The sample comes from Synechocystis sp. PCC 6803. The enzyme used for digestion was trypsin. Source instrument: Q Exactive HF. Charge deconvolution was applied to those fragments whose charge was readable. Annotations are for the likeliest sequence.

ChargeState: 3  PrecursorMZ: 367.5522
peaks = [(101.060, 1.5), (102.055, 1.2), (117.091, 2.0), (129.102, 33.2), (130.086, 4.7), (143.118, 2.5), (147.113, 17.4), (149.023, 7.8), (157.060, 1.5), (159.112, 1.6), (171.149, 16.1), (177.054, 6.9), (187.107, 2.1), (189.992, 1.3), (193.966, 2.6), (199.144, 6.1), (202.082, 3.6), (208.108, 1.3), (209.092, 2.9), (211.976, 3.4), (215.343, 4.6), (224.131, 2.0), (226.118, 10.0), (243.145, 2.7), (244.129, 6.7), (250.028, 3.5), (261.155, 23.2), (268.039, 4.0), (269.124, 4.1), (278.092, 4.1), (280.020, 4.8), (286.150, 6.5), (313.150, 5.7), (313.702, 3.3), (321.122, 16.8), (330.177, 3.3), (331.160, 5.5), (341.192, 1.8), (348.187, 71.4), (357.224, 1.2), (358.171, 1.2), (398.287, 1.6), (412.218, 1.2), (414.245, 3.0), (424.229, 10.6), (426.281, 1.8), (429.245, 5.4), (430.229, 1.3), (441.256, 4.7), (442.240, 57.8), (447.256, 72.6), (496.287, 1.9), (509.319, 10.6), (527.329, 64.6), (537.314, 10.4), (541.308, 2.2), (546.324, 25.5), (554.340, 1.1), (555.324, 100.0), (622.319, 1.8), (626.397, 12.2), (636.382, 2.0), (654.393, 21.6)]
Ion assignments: 555.324 [b5], 447.256 [y4], 348.187 [y3], 527.329 [a5], 442.240 [b4], 129.102 [y1-H2O], 546.324 [y5], 261.155 [y2], 654.393 [b6], 147.113 [y1], 171.149 [internal-VV-CO], 626.397 [a6], 424.229 [b4-H2O], 537.314 [b5-H2O], 244.129 [y2-NH3], 286.150 [b2], 199.144 [internal-VV], 331.160 [y3-NH3], 429.245 [y4-H2O], 130.086 [y1-NH3], 269.124 [b2-NH3], 202.082 [internal-SN], 330.177 [y3-H2O], 414.245 [a4], 243.145 [y2-H2O], 187.107 [internal-VS], 224.131 [y4++], 636.382 [b6-H2O], 426.281 [internal-RVGI], 159.112 [internal-VS-CO], 430.229 [y4-NH3], 357.224 [a3], 102.055 [a1]
Peptide candidates: {"ERVGIVVSNK": "99%"}
Mods: none
Calculated mass: 1099.6350 Da
Mass error: -0.2 ppm
Share of listed intensity explained: 84%
Protein's organism: Synechocystis sp.
Precursor neutral mass: 1099.635 Da
Order not shown by the fragments: E1-R2, V3-G4